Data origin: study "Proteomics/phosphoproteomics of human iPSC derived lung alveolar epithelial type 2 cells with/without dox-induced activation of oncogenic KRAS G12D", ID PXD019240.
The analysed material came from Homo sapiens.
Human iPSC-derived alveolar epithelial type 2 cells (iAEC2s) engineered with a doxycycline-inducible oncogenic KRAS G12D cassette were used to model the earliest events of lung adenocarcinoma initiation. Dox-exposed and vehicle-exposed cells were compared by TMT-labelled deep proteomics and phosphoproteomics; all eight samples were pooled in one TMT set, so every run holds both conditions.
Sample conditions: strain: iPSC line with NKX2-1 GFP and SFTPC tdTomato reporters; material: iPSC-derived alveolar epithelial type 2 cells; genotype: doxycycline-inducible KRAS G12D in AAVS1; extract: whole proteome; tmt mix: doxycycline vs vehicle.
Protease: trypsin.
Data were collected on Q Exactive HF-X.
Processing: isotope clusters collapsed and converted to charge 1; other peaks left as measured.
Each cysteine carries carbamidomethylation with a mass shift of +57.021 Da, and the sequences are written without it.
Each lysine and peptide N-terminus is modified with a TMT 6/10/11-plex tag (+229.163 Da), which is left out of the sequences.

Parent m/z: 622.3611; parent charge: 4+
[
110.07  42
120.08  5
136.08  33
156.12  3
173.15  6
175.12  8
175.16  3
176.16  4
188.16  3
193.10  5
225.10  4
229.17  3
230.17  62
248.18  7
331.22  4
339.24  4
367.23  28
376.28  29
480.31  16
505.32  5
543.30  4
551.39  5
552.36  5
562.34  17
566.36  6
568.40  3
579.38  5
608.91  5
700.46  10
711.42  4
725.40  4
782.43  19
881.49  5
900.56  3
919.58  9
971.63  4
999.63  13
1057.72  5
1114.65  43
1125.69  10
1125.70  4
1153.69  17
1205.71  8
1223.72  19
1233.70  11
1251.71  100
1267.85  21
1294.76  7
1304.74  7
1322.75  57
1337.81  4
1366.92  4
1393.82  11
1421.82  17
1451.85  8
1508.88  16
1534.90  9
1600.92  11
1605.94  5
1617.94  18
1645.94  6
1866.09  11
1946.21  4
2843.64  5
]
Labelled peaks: 376.28: y1, 505.32: y2, 562.34: y3, 725.40: y4, 782.43: y5, 881.49: y6, 331.22: b1, 543.30: b3, 900.56: b4, 999.63: b5, 1114.65: b6, 1251.71: b7, 1322.75: b8, 1421.82: b9, 711.42: b9 2+, 1534.90: b10, 1605.94: b11, 1233.70: b7-H2O, 1304.74: b8-H2O, 971.63: a5, 1223.72: a7, 1294.76: a8, 1393.82: a9, 110.07: imm(H), 136.08: imm(Y), 230.17: whole tag
Interpretation: TPDKVN(deam)HAVLAVGYGEK
ID confidence: 99%
PTMs: deamidation on N6
Monoisotopic mass: 2485.4149 Da
Precursor mass error: +0.2 ppm
Bond coverage: 15 of 16
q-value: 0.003
Protein's organism: Homo sapiens